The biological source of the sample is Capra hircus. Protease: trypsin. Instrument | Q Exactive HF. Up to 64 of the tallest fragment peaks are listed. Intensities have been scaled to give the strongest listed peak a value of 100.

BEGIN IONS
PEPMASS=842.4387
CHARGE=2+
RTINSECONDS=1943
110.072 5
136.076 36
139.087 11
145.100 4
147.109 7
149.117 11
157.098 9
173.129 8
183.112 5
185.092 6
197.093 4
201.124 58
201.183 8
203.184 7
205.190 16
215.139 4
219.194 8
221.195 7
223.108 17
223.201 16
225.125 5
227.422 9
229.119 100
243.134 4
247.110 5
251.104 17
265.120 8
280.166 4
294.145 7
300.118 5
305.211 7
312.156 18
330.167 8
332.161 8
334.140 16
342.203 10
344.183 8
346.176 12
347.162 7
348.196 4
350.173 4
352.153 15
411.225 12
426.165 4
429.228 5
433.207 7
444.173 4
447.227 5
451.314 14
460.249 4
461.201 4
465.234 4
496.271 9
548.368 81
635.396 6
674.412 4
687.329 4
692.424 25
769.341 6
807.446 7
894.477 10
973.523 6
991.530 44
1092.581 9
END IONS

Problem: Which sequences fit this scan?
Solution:
  VEISYTPSDGSPK[+304.2054] - high

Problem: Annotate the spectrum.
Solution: 451.314 -> y1 | 548.368 -> y2 | 635.396 -> y3 | 692.424 -> y4 | 807.446 -> y5 | 894.477 -> y6 | 991.530 -> y7 | 496.271 -> y7(2+) | 1092.581 -> y8 | 229.119 -> b2 | 342.203 -> b3 | 429.228 -> b4 | 674.412 -> y4-H2O | 973.523 -> y7-H2O | 411.225 -> b4-H2O | 201.124 -> a2 | 157.098 -> int. PS-CO | 185.092 -> int. PS | 215.139 -> int. EI-CO | 223.108 -> int. SY-CO | 243.134 -> int. EI | 251.104 -> int. SY | 300.118 -> int. PSD | 312.156 -> int. EIS-H2O | 330.167 -> int. EIS | 444.173 -> int. PSDGS | 465.234 -> int. ISYT | 136.076 -> immonium Y | 305.211 -> whole tag

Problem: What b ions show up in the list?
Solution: b2, b3 and b4.

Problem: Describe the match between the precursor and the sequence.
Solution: Referenced to the computed m/z of 842.4408, the error is -2.5 ppm.